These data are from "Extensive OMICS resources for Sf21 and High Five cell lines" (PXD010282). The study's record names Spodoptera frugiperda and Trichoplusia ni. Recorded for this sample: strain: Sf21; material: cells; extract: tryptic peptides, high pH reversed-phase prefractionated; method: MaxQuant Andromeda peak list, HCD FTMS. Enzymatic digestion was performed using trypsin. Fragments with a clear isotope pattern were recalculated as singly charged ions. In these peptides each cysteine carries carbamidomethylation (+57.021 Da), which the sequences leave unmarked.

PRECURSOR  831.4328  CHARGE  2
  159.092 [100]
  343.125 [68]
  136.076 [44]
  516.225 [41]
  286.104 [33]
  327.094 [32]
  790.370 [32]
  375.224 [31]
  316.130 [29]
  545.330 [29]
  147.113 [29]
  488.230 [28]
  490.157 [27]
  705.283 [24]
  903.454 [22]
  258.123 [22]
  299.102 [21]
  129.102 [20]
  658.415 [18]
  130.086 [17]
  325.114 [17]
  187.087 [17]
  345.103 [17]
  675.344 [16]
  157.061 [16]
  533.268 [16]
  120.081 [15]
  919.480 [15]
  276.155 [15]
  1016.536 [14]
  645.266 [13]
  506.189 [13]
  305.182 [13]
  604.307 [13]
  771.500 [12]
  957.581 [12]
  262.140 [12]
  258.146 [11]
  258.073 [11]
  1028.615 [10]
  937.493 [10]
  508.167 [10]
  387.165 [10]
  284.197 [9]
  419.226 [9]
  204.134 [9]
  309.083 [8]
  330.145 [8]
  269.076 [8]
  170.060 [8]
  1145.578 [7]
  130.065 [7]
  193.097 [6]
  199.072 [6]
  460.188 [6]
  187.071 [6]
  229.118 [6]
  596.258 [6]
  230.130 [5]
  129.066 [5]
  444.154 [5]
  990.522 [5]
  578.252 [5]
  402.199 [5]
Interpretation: [Formyl]-QEGYQAWIIGIVEK
Confidence: 0.90
Formula: C77H116N18O23 | Cleavages seen: 12 of 13 | Observed mass: 1660.851 Da
What each peak is: y1 147.113 | y2 276.155 | y3 375.224 | y5 545.330 | y6 658.415 | y7 771.500 | y8 957.581 | y9 1028.615 | b1 157.061 | b2 286.104 | b3 343.125 | b4 506.189 | b6 705.283 | y1-H2O 129.102 | y1-NH3 130.086 | y2-H2O 258.146 | b2-NH3 269.076 | b3-H2O 325.114 | a1 129.066 | int EG 187.071 | int VE 229.118 | int AW-CO 230.130 | int AW 258.123 | int IIG 284.197 | Y immonium 136.076 | W immonium 159.092